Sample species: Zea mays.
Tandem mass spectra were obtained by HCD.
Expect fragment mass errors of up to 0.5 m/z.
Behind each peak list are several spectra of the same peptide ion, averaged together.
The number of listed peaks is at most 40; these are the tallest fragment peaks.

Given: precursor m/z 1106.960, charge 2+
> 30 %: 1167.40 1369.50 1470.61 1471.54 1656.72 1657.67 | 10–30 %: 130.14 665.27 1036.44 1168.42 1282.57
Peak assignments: [(1036.44, "y9"), (1167.40, "y10"), (1168.42, "y10 M+1"), (1282.57, "y11"), (1369.50, "y12"), (1470.61, "y13"), (1471.54, "y13 M+1"), (1656.72, "y14"), (1657.67, "y14 M+1")]
Candidate sequences:
#1 DNLTLWTSDMQEDGGDEMR	0.90
Modified residues: none; Chemical formula: C89H137N25O37S2; Calculated monoisotopic mass: 2211.9049 Da; Matched intensity: 92%; Bond coverage: 6 of 18; Order not shown by the fragments: D1-L5, Q11-R19